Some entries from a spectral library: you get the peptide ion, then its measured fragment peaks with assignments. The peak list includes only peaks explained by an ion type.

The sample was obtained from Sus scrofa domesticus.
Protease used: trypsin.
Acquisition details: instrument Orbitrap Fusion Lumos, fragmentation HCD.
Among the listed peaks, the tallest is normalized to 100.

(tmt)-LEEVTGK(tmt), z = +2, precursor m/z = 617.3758
230.170 100 tag ion
315.259 6 a1
343.254 6 b1
376.276 21 y1
433.297 6 y2
472.298 9 b2
534.344 9 y3
601.339 14 b3
633.413 3 y4
700.408 7 b4
762.458 5 y5
801.455 3 b5
891.497 4 y6
Match confidence: very strong

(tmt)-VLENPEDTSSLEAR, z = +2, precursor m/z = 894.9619
158.092 10 y1-NH3
175.119 27 y1
199.107 5 internal PE-CO
212.102 3 internal NP
215.139 2 internal LE-CO
227.102 8 internal PE
229.129 6 y2-NH3
230.170 100 tag ion
243.134 6 internal LE
246.156 35 y2
301.243 37 a1
324.118 4 internal PED-H2O
329.238 44 b1
330.165 2 internal SLE
341.145 2 internal ENP
342.129 21 internal PED
414.327 6 a2
442.322 23 b2
443.177 5 internal PEDT
456.172 5 internal NPED
530.207 2 internal PEDTS
543.370 7 a3
571.365 30 b3
575.313 4 y5
657.412 7 a4
662.345 5 y6
685.407 35 b4
745.382 4 y7-H2O
763.392 37 y7
878.418 9 y8
911.500 3 b6
1026.527 8 b7
1086.500 3 y10-H2O
1104.512 13 y10
1201.531 4 y11-NH3
1218.555 7 y11
1347.599 4 y12
1460.681 5 y13
Match confidence: very strong

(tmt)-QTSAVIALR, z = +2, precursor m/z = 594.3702
157.133 6 internal IA-CO
158.092 17 y1-NH3
175.119 68 y1
185.128 7 internal IA
230.170 100 tag ion
258.145 4 internal SAV
271.176 11 y2-NH3
288.203 6 y2
330.234 13 a1
342.213 9 y3-NH3
358.229 19 b1
359.193 8 internal TSAV
359.240 6 y3
459.277 8 b2
546.309 14 b3
589.352 4 a4
599.337 5 b4-H2O
617.347 66 b4
642.429 5 y6
688.419 10 a5
716.415 79 b5
729.462 12 y7
829.500 27 b6
900.536 21 b7
Match confidence: very strong

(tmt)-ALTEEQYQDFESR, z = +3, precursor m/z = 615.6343
120.081 22 imm. F
136.076 59 imm. Y
158.092 12 y1-NH3
175.119 37 y1
230.170 100 tag ion
244.093 5 internal QD
245.124 9 y2-NH3
262.151 47 y2
273.212 10 a1
277.118 6 internal FE
301.207 38 b1
386.297 10 a2
391.194 11 y3
414.292 43 b2
487.344 5 a3
497.329 29 b3-H2O
515.339 48 b3
538.262 49 y4
626.372 10 b4-H2O
644.382 74 b4
653.288 32 y5
745.429 15 a5
764.320 22 y6-NH3
773.424 40 b5
781.346 27 y6
873.486 11 a6
901.481 22 b6
944.409 24 y7
Match confidence: very strong

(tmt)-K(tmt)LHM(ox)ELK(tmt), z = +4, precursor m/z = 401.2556
110.071 55 imm. H
230.170 100 tag ion
279.862 4 b3^3+
294.217 52 b1^2+
350.759 47 b2^2+
359.249 3 y1-NH3
376.275 76 y1
419.289 42 b3^2+
489.359 28 y2
587.427 8 b1
600.391 7 y3-H2O
618.402 9 y3
700.510 3 b2
701.438 4 y4-CH4SO
Match confidence: very strong